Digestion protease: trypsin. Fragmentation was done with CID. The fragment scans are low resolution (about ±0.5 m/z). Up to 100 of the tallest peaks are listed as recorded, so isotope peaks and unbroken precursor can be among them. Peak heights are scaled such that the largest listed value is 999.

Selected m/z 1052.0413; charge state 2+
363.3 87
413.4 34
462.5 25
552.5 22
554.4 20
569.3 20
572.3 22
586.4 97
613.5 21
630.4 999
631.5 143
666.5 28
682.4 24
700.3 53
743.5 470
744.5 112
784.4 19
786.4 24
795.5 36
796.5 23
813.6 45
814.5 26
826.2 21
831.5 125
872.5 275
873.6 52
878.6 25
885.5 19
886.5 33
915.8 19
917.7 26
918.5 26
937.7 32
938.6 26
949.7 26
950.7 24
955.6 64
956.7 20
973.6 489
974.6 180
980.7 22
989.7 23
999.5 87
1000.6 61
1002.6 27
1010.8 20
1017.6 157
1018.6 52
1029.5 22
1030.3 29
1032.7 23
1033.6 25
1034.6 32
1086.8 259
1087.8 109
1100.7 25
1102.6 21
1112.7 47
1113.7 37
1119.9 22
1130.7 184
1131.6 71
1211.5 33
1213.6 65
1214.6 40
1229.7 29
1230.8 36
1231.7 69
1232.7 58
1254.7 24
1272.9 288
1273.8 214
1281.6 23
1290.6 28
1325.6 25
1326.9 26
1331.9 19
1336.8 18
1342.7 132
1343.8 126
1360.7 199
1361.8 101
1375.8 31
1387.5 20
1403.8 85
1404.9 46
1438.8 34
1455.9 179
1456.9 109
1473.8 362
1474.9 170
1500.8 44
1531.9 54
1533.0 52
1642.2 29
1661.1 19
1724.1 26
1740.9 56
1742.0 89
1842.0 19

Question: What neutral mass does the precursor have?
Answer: With 1.00728 as the proton mass, (m/z − 1.00728) × 2 = 2102.068 Da.

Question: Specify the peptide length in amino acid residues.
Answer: Length: 18 residues.

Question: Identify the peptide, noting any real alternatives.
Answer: LSELEQMWLTELPAVTSR
Est. probability: 0.99

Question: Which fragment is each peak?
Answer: 363.3 (y3), 554.4 (b5-H2O), 572.3 (b5), 613.5 (y6-NH3), 630.4 (y6), 631.5 (y6 13C), 682.4 (b6-H2O), 700.3 (b6), 743.5 (y7), 744.5 (y7 13C), 831.5 (b7), 872.5 (y8), 873.6 (y8 13C), 955.6 (y9-H2O), 973.6 (y9), 974.6 (y9 13C), 999.5 (b8-H2O), 1017.6 (b8), 1018.6 (b8 13C), 1086.8 (y10), 1087.8 (y10 13C), 1102.6 (a9), 1112.7 (b9-H2O), 1130.7 (b9), 1131.6 (b9 13C), 1213.6 (b10-H2O), 1231.7 (b10), 1232.7 (b10 13C), 1254.7 (y11-H2O), 1272.9 (y11), 1273.8 (y11 13C), 1342.7 (b11-H2O), 1343.8 (b11-H2O 13C), 1360.7 (b11), 1361.8 (b11 13C), 1403.8 (y12), 1404.9 (y12 13C), 1455.9 (b12-H2O), 1456.9 (b12-H2O 13C), 1473.8 (b12), 1474.9 (b12 13C), 1531.9 (y13), 1533.0 (y13 13C), 1740.9 (b15), 1842.0 (b16)

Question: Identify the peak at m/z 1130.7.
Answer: For m/z 1130.7, the assignment is b9: the first 9 residues (LSELEQMWL), charge 1+.